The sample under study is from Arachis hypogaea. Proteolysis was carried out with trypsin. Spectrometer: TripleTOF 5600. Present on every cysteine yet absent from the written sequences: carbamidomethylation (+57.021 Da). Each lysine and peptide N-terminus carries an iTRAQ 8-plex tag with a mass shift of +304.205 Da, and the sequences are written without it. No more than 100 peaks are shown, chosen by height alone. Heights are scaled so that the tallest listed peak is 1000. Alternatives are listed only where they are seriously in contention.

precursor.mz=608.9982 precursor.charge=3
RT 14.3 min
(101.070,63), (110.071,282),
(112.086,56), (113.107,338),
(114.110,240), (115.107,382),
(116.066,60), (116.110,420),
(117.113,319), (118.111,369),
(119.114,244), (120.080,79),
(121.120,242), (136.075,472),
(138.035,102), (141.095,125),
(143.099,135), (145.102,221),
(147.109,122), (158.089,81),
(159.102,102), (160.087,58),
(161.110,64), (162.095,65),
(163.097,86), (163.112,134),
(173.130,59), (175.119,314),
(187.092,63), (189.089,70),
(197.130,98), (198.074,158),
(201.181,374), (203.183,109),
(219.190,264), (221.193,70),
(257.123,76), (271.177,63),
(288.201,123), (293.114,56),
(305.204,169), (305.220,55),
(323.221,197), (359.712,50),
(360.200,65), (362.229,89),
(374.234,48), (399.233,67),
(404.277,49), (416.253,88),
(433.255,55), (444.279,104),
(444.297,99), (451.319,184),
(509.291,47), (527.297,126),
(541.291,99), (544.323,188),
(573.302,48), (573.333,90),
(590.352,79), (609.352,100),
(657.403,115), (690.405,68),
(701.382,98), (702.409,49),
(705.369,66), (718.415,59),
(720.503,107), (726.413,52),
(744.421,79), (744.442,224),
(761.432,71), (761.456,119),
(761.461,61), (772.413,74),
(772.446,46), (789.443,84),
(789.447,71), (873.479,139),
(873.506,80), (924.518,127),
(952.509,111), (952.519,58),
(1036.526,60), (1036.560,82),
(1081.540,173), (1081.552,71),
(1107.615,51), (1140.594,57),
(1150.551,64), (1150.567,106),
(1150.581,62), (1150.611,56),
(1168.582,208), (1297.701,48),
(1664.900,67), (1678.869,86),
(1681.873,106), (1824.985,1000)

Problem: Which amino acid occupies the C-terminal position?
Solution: Arginine (R)

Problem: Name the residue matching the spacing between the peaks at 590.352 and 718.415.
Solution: The distance between the peaks is 128.063, which fits the residue mass of glutamine (Q), 128.059.

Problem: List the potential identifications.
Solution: REQAYESIQQLR, confident, 99%

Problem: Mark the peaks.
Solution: 101.070 [imm. Q], 112.086 [imm. R-NH3], 113.107 [reporter], 114.110 [reporter], 115.107 [reporter], 116.110 [reporter], 117.113 [reporter], 118.111 [reporter], 119.114 [reporter], 121.120 [reporter], 136.075 [imm. Y], 175.119 [y1], 271.177 [y2-NH3], 288.201 [y2], 359.712 [b3 2+], 399.233 [y3-NH3], 416.253 [y3], 527.297 [y4-NH3], 541.291 [b6 2+], 544.323 [y4], 573.333 [b2-NH3], 590.352 [b2], 657.403 [y5], 701.382 [b3-NH3], 705.369 [b9 2+], 718.415 [b3], 726.413 [y6-H2O], 744.442 [y6], 761.456 [a4], 772.413 [b4-NH3], 789.447 [b4], 873.479 [y7], 924.518 [a5], 952.519 [b5], 1036.526 [y8], 1081.552 [b6], 1140.594 [a7], 1150.581 [b7-H2O], 1168.582 [b7], 1824.985 [p]

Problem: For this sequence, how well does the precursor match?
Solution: By calculation the m/z is 609.0005, which means an error of -3.8 ppm.